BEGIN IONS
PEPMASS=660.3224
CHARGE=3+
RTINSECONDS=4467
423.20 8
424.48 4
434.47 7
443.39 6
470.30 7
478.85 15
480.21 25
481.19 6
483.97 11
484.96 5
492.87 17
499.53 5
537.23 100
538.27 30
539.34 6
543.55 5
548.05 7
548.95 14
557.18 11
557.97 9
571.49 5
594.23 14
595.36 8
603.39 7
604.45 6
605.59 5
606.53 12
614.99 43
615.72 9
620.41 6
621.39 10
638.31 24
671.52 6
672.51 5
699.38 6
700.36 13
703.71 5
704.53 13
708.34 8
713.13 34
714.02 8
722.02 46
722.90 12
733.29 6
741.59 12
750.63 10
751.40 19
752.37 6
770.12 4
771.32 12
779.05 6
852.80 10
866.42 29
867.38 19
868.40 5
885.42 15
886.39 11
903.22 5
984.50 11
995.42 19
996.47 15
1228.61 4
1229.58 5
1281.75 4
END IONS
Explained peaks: 423.20 -> y3 +FTR | 480.21 -> y4 +G | 537.23 -> y5 +G | 638.31 -> y6 +T | 751.40 -> y7 +I | 866.42 -> y8 +D | 995.42 -> y9 +E | 700.36 -> b7 | 771.32 -> b8 +A | 885.42 -> b9 +N | 443.39 -> b9++ | 984.50 -> b10 +V | 492.87 -> b10++ | 557.18 -> b11++ +E | 1228.61 -> b12 +D | 614.99 -> b12++ | 671.52 -> b13++ +I | 722.02 -> b14++ +T | 750.63 -> b15++ +G | 779.05 -> b16++ +G | 852.80 -> b17++ +F | 733.29 -> y7-H2O | 483.97 -> b10-H2O++ | 713.13 -> b14-H2O++ | 481.19 -> y4 13C | 538.27 -> y5 13C | 752.37 -> y7 13C | 867.38 -> y8 13C | 886.39 -> b9 13C
Sequences that fit:
- TFHTGGVANVEDITGGFTR (confidence 99%)
Calculated mass: 1977.9545 Da
Precursor mass error: -4.6 ppm
Cleavages seen: 11 of 18
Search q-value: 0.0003
Organism: Mesomycoplasma hyopneumoniae

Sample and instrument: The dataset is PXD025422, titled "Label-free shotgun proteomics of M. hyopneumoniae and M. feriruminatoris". Species in the dataset: Mesomycoplasma hyopneumoniae 232 and Mycoplasma feriruminatoris. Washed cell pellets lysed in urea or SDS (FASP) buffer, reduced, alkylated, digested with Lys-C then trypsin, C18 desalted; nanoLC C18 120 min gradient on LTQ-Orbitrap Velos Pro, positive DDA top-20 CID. Recorded for this sample: strain: 232; material: cells; medium: Hayflick medium without glucose with 0.5% sodium pyruvate; time: 48 h growth. Proteins were cut into peptides with trypsin. Which instrument and fragmentation? LTQ Orbitrap Velos and CID. Fragments were measured at unit resolution, so match them within 0.5 m/z.